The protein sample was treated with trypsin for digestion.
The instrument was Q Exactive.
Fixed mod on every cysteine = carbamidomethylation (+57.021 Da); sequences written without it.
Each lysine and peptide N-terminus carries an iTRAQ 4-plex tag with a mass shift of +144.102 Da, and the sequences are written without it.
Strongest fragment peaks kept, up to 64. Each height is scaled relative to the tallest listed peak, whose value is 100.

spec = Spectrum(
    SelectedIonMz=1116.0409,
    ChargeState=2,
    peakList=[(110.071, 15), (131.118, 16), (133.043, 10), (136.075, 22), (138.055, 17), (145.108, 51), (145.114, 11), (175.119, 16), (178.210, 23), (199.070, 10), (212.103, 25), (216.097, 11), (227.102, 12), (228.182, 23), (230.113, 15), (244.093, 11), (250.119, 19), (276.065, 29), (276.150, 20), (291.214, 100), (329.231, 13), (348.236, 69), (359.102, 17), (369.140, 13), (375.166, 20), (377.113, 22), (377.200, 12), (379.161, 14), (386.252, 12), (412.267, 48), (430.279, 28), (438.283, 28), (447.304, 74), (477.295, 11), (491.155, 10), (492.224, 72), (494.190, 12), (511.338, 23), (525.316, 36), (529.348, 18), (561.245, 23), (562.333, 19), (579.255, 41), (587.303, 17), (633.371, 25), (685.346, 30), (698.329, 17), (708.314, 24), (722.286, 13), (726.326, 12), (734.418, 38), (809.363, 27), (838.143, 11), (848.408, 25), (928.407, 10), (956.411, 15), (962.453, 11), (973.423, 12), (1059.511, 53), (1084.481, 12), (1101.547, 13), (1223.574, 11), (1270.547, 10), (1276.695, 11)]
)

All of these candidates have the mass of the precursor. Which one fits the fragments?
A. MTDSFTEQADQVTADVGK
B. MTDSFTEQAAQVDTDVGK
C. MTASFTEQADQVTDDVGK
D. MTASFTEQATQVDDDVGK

Answer: A
b and y ion matches: 14 for A, 11 for B, 6 for C and 6 for D.

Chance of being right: 99%
Marked peaks:
y1 291.21
y3 447.30
b3 492.22
y2 348.24
intact tag 145.11
b4 579.26
y6 734.42
y3-NH3 430.28
b6-H2O 809.36
y5 633.37
b5-H2O 708.31
b4-H2O 561.25
b1 276.15
y4 562.33
a5 698.33
b7 956.41
b8 1084.48
b2 377.20
b5 726.33
internal DQ 244.09
internal DQ-CO 216.10
b10 1270.55